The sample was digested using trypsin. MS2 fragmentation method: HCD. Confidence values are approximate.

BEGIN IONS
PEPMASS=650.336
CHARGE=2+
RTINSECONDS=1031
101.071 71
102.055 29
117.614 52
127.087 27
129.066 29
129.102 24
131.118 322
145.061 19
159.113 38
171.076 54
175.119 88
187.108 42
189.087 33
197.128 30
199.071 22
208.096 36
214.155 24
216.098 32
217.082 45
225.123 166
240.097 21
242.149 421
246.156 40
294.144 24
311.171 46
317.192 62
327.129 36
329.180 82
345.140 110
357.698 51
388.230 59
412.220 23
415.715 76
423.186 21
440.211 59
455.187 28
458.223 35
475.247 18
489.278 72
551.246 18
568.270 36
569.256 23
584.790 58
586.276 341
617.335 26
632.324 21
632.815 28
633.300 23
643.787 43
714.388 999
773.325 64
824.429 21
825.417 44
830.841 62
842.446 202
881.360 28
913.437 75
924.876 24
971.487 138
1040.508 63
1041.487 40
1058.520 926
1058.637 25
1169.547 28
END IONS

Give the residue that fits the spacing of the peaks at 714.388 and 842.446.
The distance between the peaks is 128.058, which fits the residue mass of glutamine (Q), 128.059.

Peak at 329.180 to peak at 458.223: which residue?
Subtraction gives 129.043, which matches the residue mass of glutamate (E) (129.043).

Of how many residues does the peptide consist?
Peptide length = 12 residues.

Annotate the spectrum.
[(175.119, "y1 +R"), (246.156, "y2 +A"), (317.192, "y3 +A"), (388.230, "y4 +A"), (489.278, "y5 +T"), (617.335, "y6 +Q"), (714.388, "y7 +P"), (357.698, "y7²⁺"), (842.446, "y8 +Q"), (971.487, "y9 +E"), (1058.520, "y10 +S"), (242.149, "b2 +LQ"), (329.180, "b3 +S"), (458.223, "b4 +E"), (586.276, "b5 +Q"), (824.429, "y8-H2O"), (825.417, "y8-NH3"), (1040.508, "y10-H2O"), (1041.487, "y10-NH3"), (1169.547, "y11-NH3"), (584.790, "y11-H2O²⁺"), (225.123, "b2-NH3"), (311.171, "b3-H2O"), (440.211, "b4-H2O"), (568.270, "b5-H2O"), (569.256, "b5-NH3"), (214.155, "a2"), (189.087, "int(SE-CO)"), (199.071, "int(SE-H2O)"), (216.098, "int(QS)"), (217.082, "int(SE)"), (327.129, "int(QSE-H2O)"), (345.140, "int(QSE)"), (101.071, "imm(Q)"), (102.055, "imm(E)")]

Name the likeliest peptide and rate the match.
LQSEQPQTAAAR (confident)